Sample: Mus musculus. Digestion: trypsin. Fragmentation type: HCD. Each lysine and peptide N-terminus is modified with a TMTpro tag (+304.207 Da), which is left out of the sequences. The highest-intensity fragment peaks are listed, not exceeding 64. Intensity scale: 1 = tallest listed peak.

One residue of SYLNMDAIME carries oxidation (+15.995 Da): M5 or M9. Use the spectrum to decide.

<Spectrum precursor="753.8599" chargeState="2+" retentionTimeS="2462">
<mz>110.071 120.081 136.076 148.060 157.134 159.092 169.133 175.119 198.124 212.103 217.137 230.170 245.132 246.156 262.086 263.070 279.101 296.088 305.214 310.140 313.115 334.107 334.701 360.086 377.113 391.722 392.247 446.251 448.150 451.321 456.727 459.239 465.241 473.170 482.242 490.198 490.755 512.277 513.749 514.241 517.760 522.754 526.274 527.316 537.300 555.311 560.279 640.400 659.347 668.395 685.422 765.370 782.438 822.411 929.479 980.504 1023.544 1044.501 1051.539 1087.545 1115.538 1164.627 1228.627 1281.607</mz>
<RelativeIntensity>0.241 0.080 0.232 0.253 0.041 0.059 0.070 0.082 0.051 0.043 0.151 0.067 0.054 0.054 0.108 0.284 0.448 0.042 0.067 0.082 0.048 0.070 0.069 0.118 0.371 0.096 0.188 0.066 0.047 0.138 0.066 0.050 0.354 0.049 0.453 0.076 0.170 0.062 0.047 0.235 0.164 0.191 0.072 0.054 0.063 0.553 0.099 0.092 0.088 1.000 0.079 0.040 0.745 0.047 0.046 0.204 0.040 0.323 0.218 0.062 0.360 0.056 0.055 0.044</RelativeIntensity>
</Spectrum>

The evidence from y2+ at 279.101, b6+ at 1044.501 and b7+ at 1115.538 fits M5 and not M9. The modified residue is M5: SYLNM[Oxidation]DAIME.

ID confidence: 0.99
Fragment ions: 668.40 = b3+; 782.44 = b4+; 555.31 = b2+; 279.10 = y2+; 377.11 = int. NM[Oxidation]D; 1115.54 = b7+; 1044.50 = b6+; 263.07 = int. M[Oxidation]D; 148.06 = y1+; 136.08 = Imm-Y; 1051.54 = b7-CH4SO+; 980.50 = b6-CH4SO+; 392.25 = b1+; 217.14 = int. IM-CO; 262.09 = int. NM[Oxidation]; 640.40 = a3+; 490.20 = int. LNM[Oxidation]D; 334.11 = int. M[Oxidation]DA; 305.21 = tag ion; 537.30 = b2-H2O+; 1087.55 = a7+; 1164.63 = b8-CH4SO+; 1228.63 = b8+; 245.13 = int. IM; 527.32 = a2+; 448.15 = int. NM[Oxidation]DA; 929.48 = b5+